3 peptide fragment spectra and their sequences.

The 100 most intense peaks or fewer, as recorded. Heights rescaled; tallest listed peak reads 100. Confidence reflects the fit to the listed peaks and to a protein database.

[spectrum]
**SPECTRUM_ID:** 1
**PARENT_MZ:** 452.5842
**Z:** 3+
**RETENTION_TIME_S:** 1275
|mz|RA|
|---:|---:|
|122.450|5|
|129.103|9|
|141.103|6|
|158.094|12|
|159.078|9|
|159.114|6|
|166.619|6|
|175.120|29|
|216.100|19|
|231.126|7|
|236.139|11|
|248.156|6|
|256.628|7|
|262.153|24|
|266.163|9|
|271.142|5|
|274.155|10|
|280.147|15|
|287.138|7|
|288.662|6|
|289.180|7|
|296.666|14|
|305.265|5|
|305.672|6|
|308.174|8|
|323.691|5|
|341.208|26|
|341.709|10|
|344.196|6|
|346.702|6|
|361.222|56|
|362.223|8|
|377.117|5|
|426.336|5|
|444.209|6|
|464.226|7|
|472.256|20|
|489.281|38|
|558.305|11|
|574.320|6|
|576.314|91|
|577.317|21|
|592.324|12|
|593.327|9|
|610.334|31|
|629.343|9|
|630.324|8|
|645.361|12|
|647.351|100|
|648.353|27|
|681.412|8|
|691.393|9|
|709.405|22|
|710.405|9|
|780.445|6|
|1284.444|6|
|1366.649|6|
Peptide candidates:
#1 KHGLSSVASQVSR	99%
Cleavages seen: 8 of 12
Protein: Nuclear pore complex protein Nup85 (LOC113492237, A0A7E5VAW0)
Fragment matches: 158.094 y1-NH3, 159.078 int(AS), 175.120 y1, 216.100 int(SQ), 236.139 y4-H2O(2+), 262.153 y2, 266.163 b2, 280.147 y5-NH3(2+), 287.138 int(ASQ), 288.662 y5(2+), 296.666 b6-H2O(2+), 305.672 b6(2+), 308.174 int(HGL), 344.196 y3-NH3, 361.222 y3, 362.223 y3 13C, 472.256 y4-NH3, 489.281 y4, 558.305 y5-H2O, 576.314 y5, 577.317 y5 13C, 592.324 b6-H2O, 593.327 b6-H2O 13C, 610.334 b6, 629.343 y6-H2O, 630.324 y6-NH3, 647.351 y6, 648.353 y6 13C, 681.412 a7, 691.393 b7-H2O, 709.405 b7, 710.405 b7 13C, 780.445 b8

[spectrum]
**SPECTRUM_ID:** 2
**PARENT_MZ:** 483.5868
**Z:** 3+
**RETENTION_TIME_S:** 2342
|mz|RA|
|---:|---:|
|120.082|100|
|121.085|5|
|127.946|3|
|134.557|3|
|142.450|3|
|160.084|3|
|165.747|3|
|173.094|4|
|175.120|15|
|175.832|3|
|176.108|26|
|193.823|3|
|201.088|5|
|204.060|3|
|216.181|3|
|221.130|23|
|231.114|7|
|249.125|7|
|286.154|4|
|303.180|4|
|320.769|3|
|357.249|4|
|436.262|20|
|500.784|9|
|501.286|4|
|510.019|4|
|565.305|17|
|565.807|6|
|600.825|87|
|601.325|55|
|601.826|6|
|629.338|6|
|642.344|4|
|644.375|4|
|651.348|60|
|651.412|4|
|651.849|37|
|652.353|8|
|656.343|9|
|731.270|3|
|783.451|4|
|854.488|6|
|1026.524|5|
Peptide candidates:
#1 FTAEEARDLIQR	99%
Cleavages seen: 8 of 11
Protein: Pre-mRNA-processing-splicing factor 8 (LOC113502029, A0A7E5WFK0)
Fragment matches: 120.082 immonium F, 121.085 immonium F 13C, 173.094 int(TA), 175.120 y1, 201.088 int(AE), 221.130 a2, 231.114 b2-H2O, 249.125 b2, 286.154 y2-NH3, 303.180 y2, 436.262 y7(2+), 500.784 y8(2+), 501.286 y8(2+) 13C, 565.305 y9(2+), 565.807 y9(2+) 13C, 600.825 y10(2+), 601.325 y10(2+) 13C, 601.826 y10(2+) 13C2, 642.344 y11-H2O(2+), 644.375 y5, 651.348 y11(2+), 651.849 y11(2+) 13C, 652.353 y11(2+) 13C2, 783.451 y6-NH3, 854.488 y7-NH3

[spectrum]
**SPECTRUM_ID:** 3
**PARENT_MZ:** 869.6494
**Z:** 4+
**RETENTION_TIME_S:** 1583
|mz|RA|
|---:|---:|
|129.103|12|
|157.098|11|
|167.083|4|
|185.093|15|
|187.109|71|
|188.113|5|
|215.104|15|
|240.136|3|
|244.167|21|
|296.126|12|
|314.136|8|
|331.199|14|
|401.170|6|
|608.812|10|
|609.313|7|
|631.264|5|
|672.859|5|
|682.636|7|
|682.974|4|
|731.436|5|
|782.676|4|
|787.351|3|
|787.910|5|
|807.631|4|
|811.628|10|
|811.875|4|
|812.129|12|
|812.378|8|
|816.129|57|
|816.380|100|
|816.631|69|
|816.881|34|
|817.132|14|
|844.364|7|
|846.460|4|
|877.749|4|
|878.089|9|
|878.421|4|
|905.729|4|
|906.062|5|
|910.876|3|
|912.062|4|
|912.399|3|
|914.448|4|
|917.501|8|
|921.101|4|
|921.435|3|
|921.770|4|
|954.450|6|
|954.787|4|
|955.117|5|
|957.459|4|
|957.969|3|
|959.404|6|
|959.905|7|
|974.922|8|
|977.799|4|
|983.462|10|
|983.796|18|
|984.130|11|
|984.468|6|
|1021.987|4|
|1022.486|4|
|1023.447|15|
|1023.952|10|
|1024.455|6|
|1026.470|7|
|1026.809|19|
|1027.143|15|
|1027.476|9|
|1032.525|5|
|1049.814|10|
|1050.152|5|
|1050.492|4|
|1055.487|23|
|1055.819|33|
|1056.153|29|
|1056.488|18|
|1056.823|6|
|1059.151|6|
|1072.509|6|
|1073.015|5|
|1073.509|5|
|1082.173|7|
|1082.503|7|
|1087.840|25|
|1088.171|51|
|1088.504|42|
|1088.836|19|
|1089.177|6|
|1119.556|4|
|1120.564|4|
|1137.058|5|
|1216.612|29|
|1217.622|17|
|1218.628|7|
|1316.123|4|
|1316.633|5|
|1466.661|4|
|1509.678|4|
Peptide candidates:
#1 DVPSESTETEEKTESHDTEKPSDADTTVVSPK	99%
Cleavages seen: 19 of 31
Protein: Venom dipeptidyl peptidase 4 (LOC113501552, A0A7E5WD01)
Fragment matches: 129.103 y1-H2O, 157.098 y3-H2O(2+), 187.109 a2, 188.113 a2 13C, 215.104 b2, 244.167 y2, 296.126 int(PSE-H2O), 314.136 int(PSE), 331.199 y3, 401.170 int(PSES), 608.812 y12(2+), 609.313 y12(2+) 13C, 631.264 int(PSESTE), 672.859 y13(2+), 731.436 y7, 787.910 y15(2+), 816.129 y30(4+), 816.380 y30(4+) 13C, 816.631 y30(4+) 13C2, 816.881 y30(4+) 13C3, 846.460 y8, 877.749 y24(3+), 878.089 y24(3+) 13C, 878.421 y24(3+) 13C2, 917.501 y9, 954.450 y26(3+), 954.787 y26(3+) 13C, 955.117 y26(3+) 13C2, 957.459 y18(2+), 983.462 y27(3+), 983.796 y27(3+) 13C, 984.130 y27(3+) 13C2, 984.468 y27(3+) 13C3, 1021.987 y19(2+), 1022.486 y19(2+) 13C, 1026.470 y28(3+), 1026.809 y28(3+) 13C, 1027.143 y28(3+) 13C2, 1027.476 y28(3+) 13C3, 1032.525 y10, 1055.487 y29(3+), 1055.819 y29(3+) 13C, 1056.153 y29(3+) 13C2, 1056.488 y29(3+) 13C3, 1072.509 y20(2+), 1073.015 y20(2+) 13C, 1073.509 y20(2+) 13C2, 1087.840 y30(3+), 1088.171 y30(3+) 13C, 1088.504 y30(3+) 13C2, 1088.836 y30(3+) 13C3, 1119.556 y11, 1120.564 y11 13C, 1216.612 y12, 1217.622 y12 13C, 1218.628 y12 13C2, 1316.123 y24(2+), 1316.633 y24(2+) 13C

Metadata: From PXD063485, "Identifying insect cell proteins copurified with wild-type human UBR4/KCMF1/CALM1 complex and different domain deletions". Species: Trichoplusia ni. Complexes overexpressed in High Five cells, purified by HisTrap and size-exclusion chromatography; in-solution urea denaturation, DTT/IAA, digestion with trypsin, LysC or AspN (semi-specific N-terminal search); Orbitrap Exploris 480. Experimental condition: strain: High Five cells; material: purified recombinant human UBR4/KCMF1/CALM1 complex with copurified insect proteins; extract: HisTrap affinity and size-exclusion purification. The peptides come from proteins digested with trypsin. Spectra were recorded on Orbitrap Exploris 480 using HCD fragmentation.